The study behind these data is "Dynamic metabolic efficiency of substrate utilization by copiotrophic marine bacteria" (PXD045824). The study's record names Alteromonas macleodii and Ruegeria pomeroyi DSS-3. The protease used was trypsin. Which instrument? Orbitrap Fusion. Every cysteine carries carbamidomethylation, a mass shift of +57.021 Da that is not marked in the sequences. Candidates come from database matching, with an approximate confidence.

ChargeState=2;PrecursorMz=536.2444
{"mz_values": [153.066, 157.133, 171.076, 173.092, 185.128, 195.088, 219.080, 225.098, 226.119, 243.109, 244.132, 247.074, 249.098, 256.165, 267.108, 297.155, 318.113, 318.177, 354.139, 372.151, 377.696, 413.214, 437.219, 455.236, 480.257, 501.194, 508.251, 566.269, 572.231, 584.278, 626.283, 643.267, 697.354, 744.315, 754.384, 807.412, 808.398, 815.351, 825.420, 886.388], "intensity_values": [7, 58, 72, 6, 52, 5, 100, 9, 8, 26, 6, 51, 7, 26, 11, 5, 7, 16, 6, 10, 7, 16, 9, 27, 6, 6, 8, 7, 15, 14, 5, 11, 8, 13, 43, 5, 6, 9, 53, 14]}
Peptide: DMAGLEHGNK
How sure: 0.90
Next best: -
Mods: none
Formula: C43H70N14O16S
Calculated monoisotopic mass: 1070.4815 Da
Mass error: -6.8 ppm
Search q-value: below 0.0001
Source protein: Uncharacterized protein (SPO1034, Q5LUL9)
Residues: 191-200
Organism: Ruegeria pomeroyi
Observed mass: 1070.474 Da
Order taken from the database: D1-M2, G4-L5, G8-K10
What each peak is: 195.09 = HG internal; 219.08 = a2+; 244.13 = y2-NH3+; 247.07 = b2+; 249.10 = EH-H2O internal; 267.11 = EH internal; 318.11 = b3+; 318.18 = y3+; 377.70 = y7++; 413.21 = y8++; 455.24 = y4+; 566.27 = y5-H2O+; 584.28 = y5+; 754.38 = y7+; 807.41 = y8-H2O+; 808.40 = y8-NH3+; 825.42 = y8+
Likely interfering peptide: ALAATAAEEHS, charge 2, m/z 535.76; its peaks: 185.13 = b2+; 243.11 = y2+; 256.17 = b3+; 372.15 = y3+; 501.19 = y4+; 572.23 = y5+; 643.27 = y6+; 744.32 = y7+; 815.35 = y8+; 886.39 = y9+